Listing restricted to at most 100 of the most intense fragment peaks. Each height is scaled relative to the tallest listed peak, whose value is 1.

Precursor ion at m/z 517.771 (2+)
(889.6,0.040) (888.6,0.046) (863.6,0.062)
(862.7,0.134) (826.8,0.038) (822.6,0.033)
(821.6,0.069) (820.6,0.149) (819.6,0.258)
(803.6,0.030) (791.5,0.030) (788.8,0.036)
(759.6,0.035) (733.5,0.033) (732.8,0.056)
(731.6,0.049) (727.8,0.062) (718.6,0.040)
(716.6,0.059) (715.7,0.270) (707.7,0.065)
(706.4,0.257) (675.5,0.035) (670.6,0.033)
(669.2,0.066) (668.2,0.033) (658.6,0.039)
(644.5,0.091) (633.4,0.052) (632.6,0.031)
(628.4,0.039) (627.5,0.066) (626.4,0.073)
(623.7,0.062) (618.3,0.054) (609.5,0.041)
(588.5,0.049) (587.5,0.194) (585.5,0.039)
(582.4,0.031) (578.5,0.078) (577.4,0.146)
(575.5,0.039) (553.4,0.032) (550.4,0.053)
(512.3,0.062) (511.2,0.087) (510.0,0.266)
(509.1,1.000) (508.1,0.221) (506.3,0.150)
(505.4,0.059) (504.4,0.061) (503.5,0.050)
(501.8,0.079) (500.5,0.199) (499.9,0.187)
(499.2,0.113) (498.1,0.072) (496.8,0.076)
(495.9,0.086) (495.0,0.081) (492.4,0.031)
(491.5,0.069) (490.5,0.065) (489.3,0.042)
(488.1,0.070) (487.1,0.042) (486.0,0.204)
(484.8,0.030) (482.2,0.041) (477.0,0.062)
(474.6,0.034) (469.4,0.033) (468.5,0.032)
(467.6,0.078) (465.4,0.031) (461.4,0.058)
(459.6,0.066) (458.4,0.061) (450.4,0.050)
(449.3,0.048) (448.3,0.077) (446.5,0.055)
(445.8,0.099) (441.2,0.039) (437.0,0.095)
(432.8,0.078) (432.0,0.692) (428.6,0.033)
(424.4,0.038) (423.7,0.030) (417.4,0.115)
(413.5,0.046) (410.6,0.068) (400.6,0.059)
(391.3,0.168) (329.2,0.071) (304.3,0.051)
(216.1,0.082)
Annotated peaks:
- y2 +ER, 304.3
- y3 +I, 417.4
- y5 +GL, 587.5
- y6 +Q, 715.7
- y7 +M[+15.9949], 862.7
- y7²⁺, 432.0
- b4, 448.3
- b7 +GLI, 731.6
- prec-H2O²⁺, 509.1
- y5 iso1, 588.5
- y6 iso1, 716.6
- y7 iso1, 863.6
Peptide: TAM[+15.9949]QGLIER 0.90
Matched intensity: 30%
Bond coverage: 5 of 8
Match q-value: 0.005
Observed mass: 1033.527 Da
Order taken from the database: T1-A2, G5-L6, E8-R9

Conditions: The biological source of the sample is Selaginella moellendorffii. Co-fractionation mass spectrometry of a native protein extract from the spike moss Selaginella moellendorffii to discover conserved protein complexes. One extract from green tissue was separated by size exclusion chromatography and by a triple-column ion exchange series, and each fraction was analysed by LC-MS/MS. Experimental condition: run type: fraction series; material: green tissue; extract: native protein extract, size exclusion chromatography; fraction: SEC fraction 12. The proteins were cleaved with trypsin. Recorded on Orbitrap Fusion Lumos. Fragments were measured at unit resolution, so match them within 0.5 m/z.